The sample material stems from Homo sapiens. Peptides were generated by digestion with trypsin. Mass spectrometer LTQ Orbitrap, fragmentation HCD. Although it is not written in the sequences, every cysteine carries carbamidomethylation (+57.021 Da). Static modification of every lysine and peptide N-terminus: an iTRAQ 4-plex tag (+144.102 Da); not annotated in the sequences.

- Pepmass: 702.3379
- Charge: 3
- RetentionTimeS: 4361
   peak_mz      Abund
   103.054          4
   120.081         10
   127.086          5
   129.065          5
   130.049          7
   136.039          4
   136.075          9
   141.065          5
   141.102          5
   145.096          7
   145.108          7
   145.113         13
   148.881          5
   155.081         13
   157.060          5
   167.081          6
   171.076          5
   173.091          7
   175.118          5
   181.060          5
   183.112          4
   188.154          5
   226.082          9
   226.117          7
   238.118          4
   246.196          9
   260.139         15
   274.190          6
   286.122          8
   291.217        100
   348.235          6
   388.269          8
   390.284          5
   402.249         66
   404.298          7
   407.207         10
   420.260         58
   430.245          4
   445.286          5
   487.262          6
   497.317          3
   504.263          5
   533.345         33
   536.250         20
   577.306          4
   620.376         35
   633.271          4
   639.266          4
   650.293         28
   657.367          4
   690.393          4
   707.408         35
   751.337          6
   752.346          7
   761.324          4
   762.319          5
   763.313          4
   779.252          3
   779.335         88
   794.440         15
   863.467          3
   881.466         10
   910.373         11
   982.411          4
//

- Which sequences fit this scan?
  DFENEMATAASSSSLEK (prob. 99%)

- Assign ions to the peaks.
  120.08  immonium F
145.10  int AT-CO
155.08  int AT-H2O
173.09  int AT
260.14  b1
274.19  y1-NH3
291.22  y1
402.25  y2-H2O
407.21  b2
420.26  y2
533.35  y3
536.25  b3
620.38  y4
633.27  b4-NH3
650.29  b4
707.41  y5
751.34  a5
761.32  b5-H2O
762.32  b5-NH3
779.34  b5
794.44  y6
863.47  y7-H2O
881.47  y7
910.37  b6

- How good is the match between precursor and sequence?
  The calculated m/z comes out at 702.3364, for an error of +2.1 ppm.

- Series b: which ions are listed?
  b1, b2, b3, b4, b5 and b6.

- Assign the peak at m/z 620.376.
  The ion at m/z 620.376 is y4, corresponding to the last 4 residues (SLEK), charge 1+.

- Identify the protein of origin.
  Actin, alpha skeletal muscle (ACTA1, P68133), residues 224 to 240 (not unique: other genes encoding it, 3).